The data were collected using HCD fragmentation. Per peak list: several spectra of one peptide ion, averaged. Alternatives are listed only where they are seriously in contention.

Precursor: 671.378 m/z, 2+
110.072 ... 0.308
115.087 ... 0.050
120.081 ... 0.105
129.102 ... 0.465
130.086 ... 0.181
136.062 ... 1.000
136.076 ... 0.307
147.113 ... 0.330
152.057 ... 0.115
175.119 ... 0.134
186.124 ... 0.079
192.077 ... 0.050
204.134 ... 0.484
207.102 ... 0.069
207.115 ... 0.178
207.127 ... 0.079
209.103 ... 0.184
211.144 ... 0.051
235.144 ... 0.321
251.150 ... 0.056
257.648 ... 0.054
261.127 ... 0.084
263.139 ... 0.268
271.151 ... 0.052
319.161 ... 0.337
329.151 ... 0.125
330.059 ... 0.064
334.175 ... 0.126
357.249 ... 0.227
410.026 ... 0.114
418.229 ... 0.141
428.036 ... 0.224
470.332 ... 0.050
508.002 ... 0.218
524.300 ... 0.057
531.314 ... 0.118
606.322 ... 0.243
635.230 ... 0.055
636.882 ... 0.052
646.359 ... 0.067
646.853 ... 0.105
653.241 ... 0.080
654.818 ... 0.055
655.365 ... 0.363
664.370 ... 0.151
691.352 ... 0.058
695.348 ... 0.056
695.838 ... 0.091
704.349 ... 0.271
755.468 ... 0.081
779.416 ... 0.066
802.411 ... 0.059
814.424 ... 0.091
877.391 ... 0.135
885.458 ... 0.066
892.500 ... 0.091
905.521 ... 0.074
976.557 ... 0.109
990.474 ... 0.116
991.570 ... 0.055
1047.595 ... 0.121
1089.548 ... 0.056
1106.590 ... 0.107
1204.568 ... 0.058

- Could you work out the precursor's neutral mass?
  1340.741 Da, found by subtracting 1.00728 from the m/z and multiplying the difference by 2.

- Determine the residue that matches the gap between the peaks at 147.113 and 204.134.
  A residue mass of 57.021, that of glycine (G), matches the observed gap of 57.021.

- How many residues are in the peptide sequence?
  It has 12 residues.

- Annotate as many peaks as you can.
  147.11: y1, 204.13: y2, 319.16: y3, 418.23: y4, 531.31: y5, 755.47: y7, 271.15: b2, 129.10: y1-H2O, 130.09: y1-NH3, 186.12: y2-H2O

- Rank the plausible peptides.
  NRS[Methyl]NTPI[Methyl]LVDGK
Confidence: near certain

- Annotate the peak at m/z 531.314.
  You are looking at y5 at m/z 531.314, which corresponds to the last 5 residues (LVDGK), charge 1+.

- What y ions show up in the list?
  y1, y2, y3, y4, y5 and y7.

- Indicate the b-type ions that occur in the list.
  b2.